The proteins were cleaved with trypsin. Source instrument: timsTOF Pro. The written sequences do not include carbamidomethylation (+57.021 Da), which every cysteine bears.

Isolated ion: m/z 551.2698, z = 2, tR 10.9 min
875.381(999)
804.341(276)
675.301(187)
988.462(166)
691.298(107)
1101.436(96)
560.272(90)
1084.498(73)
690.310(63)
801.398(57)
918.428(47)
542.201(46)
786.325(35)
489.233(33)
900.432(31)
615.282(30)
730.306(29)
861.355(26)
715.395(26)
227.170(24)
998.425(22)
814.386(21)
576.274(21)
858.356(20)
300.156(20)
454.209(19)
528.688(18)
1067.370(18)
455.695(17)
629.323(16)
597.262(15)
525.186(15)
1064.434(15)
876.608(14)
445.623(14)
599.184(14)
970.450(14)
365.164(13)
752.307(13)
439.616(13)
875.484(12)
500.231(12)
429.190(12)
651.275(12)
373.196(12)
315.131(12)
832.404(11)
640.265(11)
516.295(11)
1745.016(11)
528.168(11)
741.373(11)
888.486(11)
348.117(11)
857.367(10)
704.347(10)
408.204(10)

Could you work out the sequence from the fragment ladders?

Precursor m/z = 551.2698, charge = 2+, neutral mass = 1100.525 Da.

y series, read from the C-terminus, beginning at water plus a proton (19.018):
y(n) 489.233: +470.215 = unidentified residues
y(n) 560.272: +71.039 = A
y(n) 675.301: +115.029 = D
y(n) 804.341: +129.040 = E
y(n) 875.381: +71.040 = A
y(n) 988.462: +113.081 = L/I
Last y ion to whole peptide (MH+): 113.07 = L/I

Partial sequence: LLAEDA<gap 470.215>. L is written for L/I.

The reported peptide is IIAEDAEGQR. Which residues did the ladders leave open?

The gap of 470.215 is EGQR, calculated 470.224.
Total: 1100.546 Da calculated, 1100.525 Da from the precursor.

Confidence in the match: 99%
Peak identities: 227.170 [b2], 429.190 [y8-H2O^2+], 489.233 [y4], 560.272 [y5], 675.301 [y6], 786.325 [y7-H2O], 804.341 [y7], 857.367 [y8-H2O], 858.356 [y8-NH3], 875.381 [y8], 970.450 [y9-H2O], 988.462 [y9]